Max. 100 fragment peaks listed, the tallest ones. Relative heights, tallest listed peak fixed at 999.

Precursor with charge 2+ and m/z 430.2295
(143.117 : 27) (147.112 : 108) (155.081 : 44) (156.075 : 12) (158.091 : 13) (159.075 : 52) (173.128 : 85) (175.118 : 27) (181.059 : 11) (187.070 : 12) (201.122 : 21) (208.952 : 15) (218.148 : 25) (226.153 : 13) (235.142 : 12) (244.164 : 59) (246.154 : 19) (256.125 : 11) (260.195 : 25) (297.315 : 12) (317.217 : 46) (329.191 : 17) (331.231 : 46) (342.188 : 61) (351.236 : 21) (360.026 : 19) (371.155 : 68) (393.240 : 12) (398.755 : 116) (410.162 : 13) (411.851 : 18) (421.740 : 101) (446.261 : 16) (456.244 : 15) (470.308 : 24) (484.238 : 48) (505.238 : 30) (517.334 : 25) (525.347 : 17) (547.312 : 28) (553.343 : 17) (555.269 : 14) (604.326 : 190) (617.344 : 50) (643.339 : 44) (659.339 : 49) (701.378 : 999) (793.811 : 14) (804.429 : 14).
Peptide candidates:
1) SAPGTDLAK - very strong, 99%
Modifications: none; Elemental formula: C36H62N10O14; Theoretical neutral mass: 858.4447 Da; Intensity explained: 62%; Protein match: Keratin, type I cytoskeletal 19 (KRT19, P08727); Protein positions: 239-247; Organism: Homo sapiens; Neutral mass: 858.444 Da; Peptide ends: one end was not made by the enzyme
Fragment assignments: 147.112 [y1]; 218.148 [y2]; 331.231 [y3]; 446.261 [y4]; 604.326 [y6]; 701.378 [y7]; 159.075 [b2]; 256.125 [b3]; 201.122 [y2-NH3]; 342.188 [y7-H2O++]; 155.081 [internal-PG]; 371.155 [internal-PGTD]; 484.238 [internal-PGTDL]; 555.269 [internal-PGTDLA]

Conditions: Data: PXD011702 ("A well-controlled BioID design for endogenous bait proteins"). Sample from Homo sapiens. HCT116 cells, doxorubicin 1 µM and biotin 50 µM for 24 h, RIPA lysis, streptavidin bead enrichment of biotinylated proteins, on-bead trypsin digestion, label-free LC-MS/MS on Q Exactive (HCD). Conditions of this sample: strain: HCT116; material: cells; treatment: doxorubicin and biotin; dose: doxorubicin 1 µM; biotin 50 µM; time: 24 h; medium: McCoy's 5A with dialyzed FBS; extract: streptavidin enrichment of biotinylated proteins. The digest was prepared with trypsin. Measured on Q Exactive. Fragment m/z values are singly charged equivalents where a charge could be assigned, and as recorded otherwise.